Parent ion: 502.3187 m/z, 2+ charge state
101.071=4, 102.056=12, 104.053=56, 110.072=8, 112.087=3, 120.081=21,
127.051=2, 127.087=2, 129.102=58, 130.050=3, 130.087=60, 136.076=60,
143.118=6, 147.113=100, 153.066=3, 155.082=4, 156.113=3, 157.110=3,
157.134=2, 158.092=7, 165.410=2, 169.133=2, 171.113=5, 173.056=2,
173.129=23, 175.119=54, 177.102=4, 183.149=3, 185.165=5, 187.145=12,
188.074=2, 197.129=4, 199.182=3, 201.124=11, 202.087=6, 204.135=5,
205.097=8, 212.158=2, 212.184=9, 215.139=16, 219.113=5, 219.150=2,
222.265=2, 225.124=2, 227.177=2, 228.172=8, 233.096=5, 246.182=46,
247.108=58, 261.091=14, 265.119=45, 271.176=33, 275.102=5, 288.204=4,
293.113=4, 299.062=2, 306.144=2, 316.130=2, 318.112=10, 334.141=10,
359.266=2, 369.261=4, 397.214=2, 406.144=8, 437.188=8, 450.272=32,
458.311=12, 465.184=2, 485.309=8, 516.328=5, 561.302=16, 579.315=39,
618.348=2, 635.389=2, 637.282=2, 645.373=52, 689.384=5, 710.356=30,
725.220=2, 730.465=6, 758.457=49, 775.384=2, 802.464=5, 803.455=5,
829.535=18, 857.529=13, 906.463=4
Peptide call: RVIFELVK
Confidence: 99%
Modifications: none | Bond coverage: 5 of 7 | Protein's organism: Bacillus subtilis | Residues whose order the peaks leave open: R1-I3
Peak identities: y1 at 147.113, y2 at 246.182, y3 at 359.266, b3 at 369.261, b4 at 516.328, b5 at 645.373, b6 at 758.457, b7 at 857.529, y1-H2O at 129.102, y1-NH3 at 130.087, y2-H2O at 228.172, y5-NH3 at 618.348, a6 at 730.465, a7 at 829.535, immonium E at 102.056, immonium R-NH3 at 112.087, immonium F at 120.081

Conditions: The analysed material came from Bacillus subtilis subsp. subtilis str. 168. Conditions of this sample: strain: 168. Proteolysis was carried out with trypsin. The mass spectrometer was Q Exactive.